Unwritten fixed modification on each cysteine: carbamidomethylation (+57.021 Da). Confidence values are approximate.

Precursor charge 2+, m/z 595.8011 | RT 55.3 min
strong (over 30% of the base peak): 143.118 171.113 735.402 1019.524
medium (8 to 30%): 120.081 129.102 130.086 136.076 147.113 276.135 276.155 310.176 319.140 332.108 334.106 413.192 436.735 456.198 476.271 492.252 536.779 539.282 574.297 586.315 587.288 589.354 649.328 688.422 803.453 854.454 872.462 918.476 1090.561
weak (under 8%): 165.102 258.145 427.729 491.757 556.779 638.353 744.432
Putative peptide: [Carbamyl]-FQHPVAGTYK
Reliability: highly likely
Modifications: carbamylation on the N-terminus | Elemental formula: C55H79N15O15 | Monoisotopic mass: 1189.5880 Da | Explained intensity: 58% | Order not shown by the fragments: F1-Q2, A6-T8
Matched peaks: 120.081 imm(F); 129.102 y1-H2O; 130.086 y1-NH3; 136.076 imm(Y); 143.118 internal VA-CO; 147.113 y1; 171.113 internal VA; 310.176 y2; 319.140 b2; 427.729 y8-H2O++; 436.735 y8++; 456.198 b3; 491.757 y9-H2O++; 492.252 y9-NH3++; 539.282 y5; 587.288 p-NH3++; 638.353 y6; 735.402 y7; 854.454 y8-H2O; 872.462 y8

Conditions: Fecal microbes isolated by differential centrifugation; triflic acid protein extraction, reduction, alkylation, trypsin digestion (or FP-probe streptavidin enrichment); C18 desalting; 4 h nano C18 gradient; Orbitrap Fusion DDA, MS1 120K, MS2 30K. Conditions of this sample: organism: human gut microbiota; material: fecal microbes (stool). The digestion used trypsin. Acquired on Orbitrap Fusion with HCD.